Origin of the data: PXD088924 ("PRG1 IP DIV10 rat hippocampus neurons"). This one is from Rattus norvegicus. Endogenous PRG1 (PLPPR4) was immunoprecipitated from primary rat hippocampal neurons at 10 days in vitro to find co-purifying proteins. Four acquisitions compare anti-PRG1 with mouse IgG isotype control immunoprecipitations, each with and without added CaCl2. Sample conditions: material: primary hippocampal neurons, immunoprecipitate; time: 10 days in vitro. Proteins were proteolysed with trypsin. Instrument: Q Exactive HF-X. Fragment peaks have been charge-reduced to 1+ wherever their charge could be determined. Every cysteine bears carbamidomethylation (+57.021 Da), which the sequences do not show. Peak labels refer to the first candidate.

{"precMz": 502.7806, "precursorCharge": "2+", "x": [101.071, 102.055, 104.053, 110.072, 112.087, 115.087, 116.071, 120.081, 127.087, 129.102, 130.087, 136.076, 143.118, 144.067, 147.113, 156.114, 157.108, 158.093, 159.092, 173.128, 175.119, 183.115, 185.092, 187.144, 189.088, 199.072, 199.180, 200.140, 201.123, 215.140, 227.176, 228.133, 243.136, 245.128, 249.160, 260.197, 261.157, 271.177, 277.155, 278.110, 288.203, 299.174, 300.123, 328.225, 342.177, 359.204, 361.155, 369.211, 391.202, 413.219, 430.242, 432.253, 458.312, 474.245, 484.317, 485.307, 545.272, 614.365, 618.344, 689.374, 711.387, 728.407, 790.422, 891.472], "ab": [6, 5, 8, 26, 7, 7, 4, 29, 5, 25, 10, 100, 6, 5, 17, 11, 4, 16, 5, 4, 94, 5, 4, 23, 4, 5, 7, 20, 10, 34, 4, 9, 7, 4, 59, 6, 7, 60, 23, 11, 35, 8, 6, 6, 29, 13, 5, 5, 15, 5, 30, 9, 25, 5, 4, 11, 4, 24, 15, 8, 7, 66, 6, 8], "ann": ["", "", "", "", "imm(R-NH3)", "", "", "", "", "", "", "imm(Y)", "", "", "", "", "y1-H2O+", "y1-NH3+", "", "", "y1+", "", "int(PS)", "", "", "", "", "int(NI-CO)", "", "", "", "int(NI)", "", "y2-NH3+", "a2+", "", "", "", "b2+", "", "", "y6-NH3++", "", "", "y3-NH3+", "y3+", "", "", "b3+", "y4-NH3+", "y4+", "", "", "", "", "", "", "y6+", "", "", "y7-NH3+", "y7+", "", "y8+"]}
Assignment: LYNIAAPSR
Probability: 99%
Calculated monoisotopic mass: 1003.5451 Da
Mass error: +1.6 ppm
Intensity explained: 52%
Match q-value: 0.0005
Order not fixed by the main ion series: I4-A5, P7-S8